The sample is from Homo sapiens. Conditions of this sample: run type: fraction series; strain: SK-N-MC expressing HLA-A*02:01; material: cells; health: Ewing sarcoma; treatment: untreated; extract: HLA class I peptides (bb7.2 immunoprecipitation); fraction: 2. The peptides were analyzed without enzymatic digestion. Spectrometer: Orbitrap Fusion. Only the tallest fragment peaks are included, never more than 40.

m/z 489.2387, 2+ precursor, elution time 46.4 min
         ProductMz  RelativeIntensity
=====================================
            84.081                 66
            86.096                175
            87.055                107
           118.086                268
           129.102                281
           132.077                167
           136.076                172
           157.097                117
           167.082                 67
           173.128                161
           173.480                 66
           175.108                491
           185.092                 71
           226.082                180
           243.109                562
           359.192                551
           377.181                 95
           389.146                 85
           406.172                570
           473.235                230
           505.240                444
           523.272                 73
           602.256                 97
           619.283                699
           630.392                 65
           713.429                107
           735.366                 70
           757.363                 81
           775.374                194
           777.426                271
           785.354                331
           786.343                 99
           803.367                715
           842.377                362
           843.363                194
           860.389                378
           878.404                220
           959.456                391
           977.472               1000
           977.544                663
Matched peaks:
- 118.086: y1
- 175.108: y2
- 359.192: y4
- 473.235: y5
- 735.366: y7
- 243.109: b2
- 406.172: b3
- 505.240: b4
- 619.283: b5
- 803.367: b7
- 860.389: b8
- 157.097: y2-H2O
- 226.082: b2-NH3
- 389.146: b3-NH3
- 602.256: b5-NH3
- 785.354: b7-H2O
- 786.343: b7-NH3
- 842.377: b8-H2O
- 843.363: b8-NH3
- 87.055: a1
- 775.374: a7
- 977.472: precursor
- 167.082: internal-PS-H2O
- 185.092: internal-PS
- 377.181: internal-YVN
- 136.076: imm. Y
Matches: {"NQYVNPSGV": 0.99}
Modified residues: none
Monoisotopic mass: 976.4614 Da
Backbone bonds with an ion: 6 of 8
Observed mass: 976.463 Da